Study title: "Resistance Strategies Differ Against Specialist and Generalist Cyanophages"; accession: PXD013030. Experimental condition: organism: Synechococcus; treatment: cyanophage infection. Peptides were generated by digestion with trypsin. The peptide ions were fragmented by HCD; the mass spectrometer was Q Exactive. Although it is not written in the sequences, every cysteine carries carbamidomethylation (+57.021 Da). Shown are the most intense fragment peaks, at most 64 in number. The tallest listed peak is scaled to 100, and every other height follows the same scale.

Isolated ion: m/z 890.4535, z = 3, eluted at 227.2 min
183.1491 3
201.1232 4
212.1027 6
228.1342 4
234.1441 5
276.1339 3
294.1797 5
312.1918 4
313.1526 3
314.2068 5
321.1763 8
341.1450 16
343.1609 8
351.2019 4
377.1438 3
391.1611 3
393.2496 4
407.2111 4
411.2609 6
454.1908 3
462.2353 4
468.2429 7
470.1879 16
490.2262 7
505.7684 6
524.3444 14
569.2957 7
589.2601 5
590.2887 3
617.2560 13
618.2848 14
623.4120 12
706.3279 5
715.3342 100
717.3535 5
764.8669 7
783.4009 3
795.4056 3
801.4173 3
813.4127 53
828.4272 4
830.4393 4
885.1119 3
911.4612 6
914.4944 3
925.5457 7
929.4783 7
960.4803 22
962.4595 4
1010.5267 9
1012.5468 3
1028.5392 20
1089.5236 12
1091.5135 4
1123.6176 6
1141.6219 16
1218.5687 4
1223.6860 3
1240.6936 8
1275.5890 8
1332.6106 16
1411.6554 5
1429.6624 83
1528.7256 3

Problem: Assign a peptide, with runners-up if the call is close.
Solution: GGIDFQPITVLVPGGEEFPFTFSSK
P(correct): 99%
Could also be: -

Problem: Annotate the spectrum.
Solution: 234.1441 = y2; 321.1763 = y3; 468.2429 = y4; 569.2957 = y5; 813.4127 = y7; 407.2111 = y7^2; 960.4803 = y8; 1089.5236 = y9; 1218.5687 = y10; 1275.5890 = y11; 1332.6106 = y12; 1429.6624 = y13; 1528.7256 = y14; 764.8669 = y14^2; 228.1342 = b3; 343.1609 = b4; 490.2262 = b5; 618.2848 = b6; 715.3342 = b7; 828.4272 = b8; 929.4783 = b9; 1028.5392 = b10; 1141.6219 = b11; 1240.6936 = b12; 795.4056 = y7-H2O; 1411.6554 = y13-H2O; 706.3279 = y13-H2O^2; 911.4612 = b9-H2O; 1010.5267 = b10-H2O; 1123.6176 = b11-H2O; 462.2353 = a5; 590.2887 = a6; 201.1232 = int. TV; 212.1027 = int. PGG; 276.1339 = int. FQ; 294.1797 = int. PIT-H2O; 312.1918 = int. PIT; 314.2068 = int. ITV; 341.1450 = int. PGGE; 391.1611 = int. DFQ; 411.2609 = int. PITV; 470.1879 = int. PGGEE; 524.3444 = int. PITVL; 617.2560 = int. PGGEEF; 623.4120 = int. PITVLV

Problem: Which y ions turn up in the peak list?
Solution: y2, y3, y4, y5, y7, y8, y9, y10, y11, y12, y13 and y14.

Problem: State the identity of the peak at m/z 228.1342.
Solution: The ion b3 gives the peak at m/z 228.1342; it corresponds to the first 3 residues (GGI), charge 1+.